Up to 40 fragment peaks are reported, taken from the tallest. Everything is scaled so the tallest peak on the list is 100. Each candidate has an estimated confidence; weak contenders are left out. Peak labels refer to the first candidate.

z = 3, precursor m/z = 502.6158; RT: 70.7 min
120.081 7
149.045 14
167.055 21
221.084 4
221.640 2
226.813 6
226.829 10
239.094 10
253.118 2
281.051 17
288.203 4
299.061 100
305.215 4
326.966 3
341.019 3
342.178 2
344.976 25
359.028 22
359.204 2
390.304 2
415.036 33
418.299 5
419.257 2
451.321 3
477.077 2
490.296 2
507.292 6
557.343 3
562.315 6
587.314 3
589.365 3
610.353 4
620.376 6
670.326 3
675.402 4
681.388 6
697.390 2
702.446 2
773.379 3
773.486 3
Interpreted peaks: 288.203 y2, 305.215 intact tag, 507.292 b2, 587.314 y5, 620.376 b3, 773.379 y7
Possible identities: {"(tmtpro)-MALIGEPSDLR": 0.90}
Molecular formula: C59[13C]7H113N15[15N]2O20S; Monoisotopic mass: 1504.8244 Da; Precursor error: +0.8 ppm; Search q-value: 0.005; Source protein: Succinyl-diaminopimelate desuccinylase (dapE, Q6MRF8); Position in protein: 161-171; Organism: Bdellovibrio bacteriovorus; Residues whose order the peaks leave open: M1-A2, G5-E6, P7-D9, L10-R11
Probably co-isolated: (tmtpro)-AGEIFQVVPSR [z=3] - 359.204 y3, 557.343 y5, 562.315 b3, 675.402 b4

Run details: Organism of origin: Bdellovibrio bacteriovorus HD100. Experimental condition: strain: HD100 and K-12 MG1655; material: cell pellet; genotype: wild type; medium: Ca/HEPES buffer. The proteins were cleaved with trypsin. Spectra from Orbitrap Fusion Lumos.